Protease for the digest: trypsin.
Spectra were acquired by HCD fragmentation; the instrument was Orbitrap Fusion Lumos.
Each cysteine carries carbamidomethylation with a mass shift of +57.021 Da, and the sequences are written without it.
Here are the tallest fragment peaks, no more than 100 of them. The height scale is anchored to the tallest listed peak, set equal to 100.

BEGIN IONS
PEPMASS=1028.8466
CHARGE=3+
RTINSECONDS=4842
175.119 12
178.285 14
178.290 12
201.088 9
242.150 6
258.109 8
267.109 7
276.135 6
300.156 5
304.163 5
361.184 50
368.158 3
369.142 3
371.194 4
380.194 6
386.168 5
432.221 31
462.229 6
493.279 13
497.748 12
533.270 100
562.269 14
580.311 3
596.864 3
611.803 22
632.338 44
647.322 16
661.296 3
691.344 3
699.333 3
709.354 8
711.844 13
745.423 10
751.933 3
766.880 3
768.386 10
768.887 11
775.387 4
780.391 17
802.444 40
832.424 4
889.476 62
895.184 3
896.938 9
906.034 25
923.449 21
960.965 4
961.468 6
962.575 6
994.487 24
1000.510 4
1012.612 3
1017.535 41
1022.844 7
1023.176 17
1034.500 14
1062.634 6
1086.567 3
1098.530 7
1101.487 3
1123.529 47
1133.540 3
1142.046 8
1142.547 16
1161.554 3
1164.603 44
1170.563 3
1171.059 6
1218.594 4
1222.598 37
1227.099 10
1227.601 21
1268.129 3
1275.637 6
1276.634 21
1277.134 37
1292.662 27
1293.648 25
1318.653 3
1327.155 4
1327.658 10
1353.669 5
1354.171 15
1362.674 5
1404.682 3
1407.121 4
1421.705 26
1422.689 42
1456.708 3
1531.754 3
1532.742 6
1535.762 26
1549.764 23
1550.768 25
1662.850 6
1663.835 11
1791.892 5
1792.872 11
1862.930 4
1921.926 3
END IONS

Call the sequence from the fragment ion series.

The precursor at m/z 1028.8466, charge 3+, has a neutral mass of 3083.518 Da.

From a start of water plus a proton (19.018), the y ions read from the C-terminal end:
y1 175.119: +156.101 = R
y2 304.163: +129.044 = E
y3 361.184: +57.021 = G
y4 432.221: +71.037 = A
y5 533.270: +101.049 = T
y6 632.338: +99.068 = V
y7 745.423: +113.085 = L/I
y8 802.444: +57.021 = G
y9 889.476: +87.032 = S
y10 1017.535: +128.059 = Q
y11 1164.603: +147.068 = F
y12 1292.662: +128.059 = Q
y13 1421.705: +129.043 = E
y14 1549.764: +128.059 = Q
y15 1662.850: +113.086 = L/I
y16 1791.892: +129.042 = E
y17 1862.930: +71.038 = A
Intact peptide (MH+) less the final y ion: 1221.60 = an unresolved gap

b series, N-terminal end first, starting from the mass of a proton (1.007):
b2 267.109: +266.102 = possibly E + H
b3 380.194: +113.085 = L/I
b4 493.279: +113.085 = L/I
b5 580.311: +87.032 = S
b6 709.354: +129.043 = E
b7 780.391: +71.037 = A
b8 923.449: +143.058 = E(+14.02)
b9 994.487: +71.038 = A
b10 1123.529: +129.042 = E
b11 1222.598: +99.069 = V
b13 1422.689: +200.091 = possibly A + E
b14 1535.762: +113.073 = L/I
b15 1663.835: +128.073 = Q
b16 1792.872: +129.037 = E

So far the sequence reads {266.102}LLSEAE[+14.0157]AEVAELQEQFQSGLVTAGER, with masses in place of the unread parts. Leu and Ile weigh the same, so both are written L.

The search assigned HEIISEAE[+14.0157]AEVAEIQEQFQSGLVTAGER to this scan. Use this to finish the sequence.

266.102: HE, 266.102 by calculation
The whole peptide comes to 3083.505 Da, against 3083.518 measured.

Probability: 90%
Fragment ions: 175.119 -> y1, 201.088 -> int. EA, 242.150 -> int. IQ, 258.109 -> int. QE, 267.109 -> b2, 276.135 -> int. QF, 300.156 -> int. AEV, 304.163 -> y2, 361.184 -> y3, 368.158 -> int. QEQ-H2O, 371.194 -> int. EIQ, 380.194 -> b3, 386.168 -> int. QEQ, 432.221 -> y4, 462.229 -> b8^2, 493.279 -> b4, 497.748 -> b9^2, 533.270 -> y5, 562.269 -> b10^2, 580.311 -> b5, 611.803 -> b11^2, 632.338 -> y6, 647.322 -> b12^2, 691.344 -> b6-H2O, 709.354 -> b6, 711.844 -> b13^2, 745.423 -> y7, 766.880 -> y14-NH3^2, 768.386 -> b14^2, 768.887 -> b14^2 13C, 775.387 -> y14^2, 780.391 -> b7, 802.444 -> y8, 889.476 -> y9, 896.938 -> b16^2, 923.449 -> b8, 960.965 -> b17^2, 961.468 -> b17^2 13C, 994.487 -> b9, 1000.510 -> y10-NH3, 1017.535 -> y10, 1022.844 -> precursor-H2O^3, 1023.176 -> precursor-NH3^3, 1034.500 -> b18^2, 1098.530 -> b19^2, 1123.529 -> b10, 1133.540 -> b20-NH3^2, 1142.046 -> b20^2, 1142.547 -> b20^2 13C, 1161.554 -> b21-H2O^2, 1164.603 -> y11, 1170.563 -> b21^2, 1171.059 -> b21^2 13C, 1218.594 -> b22-NH3^2, 1222.598 -> b11, 1227.099 -> b22^2, 1227.601 -> b22^2 13C, 1268.129 -> b23-NH3^2, 1275.637 -> b12-H2O, 1276.634 -> b23^2, 1277.134 -> b23^2 13C, 1292.662 -> y12, 1318.653 -> b24-NH3^2, 1327.155 -> b24^2, 1327.658 -> b24^2 13C, 1353.669 -> b25-H2O^2, 1354.171 -> b25-NH3^2, 1362.674 -> b25^2, 1421.705 -> y13, 1422.689 -> b13, 1531.754 -> y14-H2O, 1532.742 -> y14-NH3, 1535.762 -> b14, 1549.764 -> y14, 1550.768 -> y14 13C, 1662.850 -> y15, 1663.835 -> b15, 1791.892 -> y16, 1792.872 -> b16, 1862.930 -> y17